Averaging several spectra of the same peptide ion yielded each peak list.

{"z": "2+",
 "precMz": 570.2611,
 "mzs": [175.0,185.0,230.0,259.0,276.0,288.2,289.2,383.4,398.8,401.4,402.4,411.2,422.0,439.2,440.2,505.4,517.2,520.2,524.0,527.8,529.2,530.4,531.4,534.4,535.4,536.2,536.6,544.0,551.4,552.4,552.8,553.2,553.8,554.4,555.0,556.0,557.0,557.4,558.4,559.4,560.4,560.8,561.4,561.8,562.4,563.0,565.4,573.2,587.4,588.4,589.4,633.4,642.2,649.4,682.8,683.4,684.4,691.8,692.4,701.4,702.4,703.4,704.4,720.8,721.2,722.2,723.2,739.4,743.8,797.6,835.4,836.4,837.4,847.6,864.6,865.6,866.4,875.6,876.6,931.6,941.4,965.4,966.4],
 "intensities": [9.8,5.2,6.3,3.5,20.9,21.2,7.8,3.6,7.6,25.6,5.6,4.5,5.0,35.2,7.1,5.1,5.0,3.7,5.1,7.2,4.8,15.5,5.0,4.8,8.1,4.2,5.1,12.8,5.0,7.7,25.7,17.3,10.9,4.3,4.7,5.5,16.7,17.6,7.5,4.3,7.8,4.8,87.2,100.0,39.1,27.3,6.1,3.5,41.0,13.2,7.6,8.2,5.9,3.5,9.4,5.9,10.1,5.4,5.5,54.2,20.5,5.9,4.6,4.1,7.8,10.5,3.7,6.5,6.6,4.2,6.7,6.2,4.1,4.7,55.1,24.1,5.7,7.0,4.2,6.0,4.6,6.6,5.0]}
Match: C[+57.0215]DYNGEIIR
Conf.: 0.99
Not ruled out: none
Modifications: carbamidomethylation on C1 | Elemental formula: C47H74N14O17S | Residues whose order the peaks leave open: C1-D2
Assigned peaks: 561.4 -> parent-H2O++, 864.6 -> y7, 701.4 -> y6, 587.4 -> y5, 439.2 -> b3, 401.4 -> y3, 865.6 -> y7 13C, 288.2 -> y2, 276.0 -> b2, 702.4 -> y6 13C, 553.2 -> b4, 530.4 -> y4, 588.4 -> y5 13C, 722.2 -> b6-NH3, 684.4 -> y6-NH3, 175.0 -> y1, 721.2 -> b6-H2O, 440.2 -> b3 13C, 835.4 -> b7-NH3, 965.4 -> b8, 739.4 -> b6, 683.4 -> y6-H2O, 402.4 -> y3 13C, 966.4 -> b8 13C, 531.4 -> y4 13C, 411.2 -> a3, 723.2 -> b6-NH3 13C

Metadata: organism=Danio rerio. Fragmentation was done with CID. Expect fragment mass errors of up to 0.5 m/z.